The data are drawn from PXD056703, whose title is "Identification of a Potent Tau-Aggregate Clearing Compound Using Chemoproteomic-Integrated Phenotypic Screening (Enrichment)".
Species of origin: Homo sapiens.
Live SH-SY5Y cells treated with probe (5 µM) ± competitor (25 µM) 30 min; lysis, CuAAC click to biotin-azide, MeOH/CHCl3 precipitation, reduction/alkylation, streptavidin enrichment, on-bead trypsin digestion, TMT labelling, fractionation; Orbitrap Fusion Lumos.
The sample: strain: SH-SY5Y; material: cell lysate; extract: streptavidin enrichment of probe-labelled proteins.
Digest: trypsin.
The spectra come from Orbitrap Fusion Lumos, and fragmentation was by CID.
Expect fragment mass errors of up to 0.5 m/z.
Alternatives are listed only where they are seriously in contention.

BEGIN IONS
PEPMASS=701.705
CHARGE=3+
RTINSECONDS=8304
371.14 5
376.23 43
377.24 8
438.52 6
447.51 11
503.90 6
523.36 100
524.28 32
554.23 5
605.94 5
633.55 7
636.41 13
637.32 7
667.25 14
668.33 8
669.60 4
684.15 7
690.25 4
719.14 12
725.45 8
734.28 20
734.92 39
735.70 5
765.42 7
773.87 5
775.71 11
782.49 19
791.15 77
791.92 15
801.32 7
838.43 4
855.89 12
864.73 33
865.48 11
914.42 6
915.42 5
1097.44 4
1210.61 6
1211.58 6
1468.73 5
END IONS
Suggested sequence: MSSTFIGNSTAIQELFK(tmt) - 0.99
Formula: C91[13C]4H152N21[15N]O29S
Calculated mass: 2102.0921 Da
Matched intensity: 76%
Protein: Tubulin beta-3 chain (TUBB3, Q13509)
Stretches of unproven order: M1-F5, S9-A11
Peak identities: y1+ = 376.23, y2+ = 523.36, y3+ = 636.41, y4+ = 765.42, y5++ = 447.51, y6++ = 503.90, y9++ = 633.55, y10++ = 690.25, y11++ = 719.14, y12++ = 775.71, b5+ = 554.23, b6+ = 667.25, b8+ = 838.43, b11+ = 1097.44, b12+ = 1210.61, b12++ = 605.94, b14++ = 734.28, b15++ = 791.15, b16++ = 864.73, b14-H2O++ = 725.45, b16-H2O++ or b16-NH3++ = 855.89, y1+ isotope = 377.24, y2+ isotope = 524.28, y3+ isotope = 637.32, b12+ isotope = 1211.58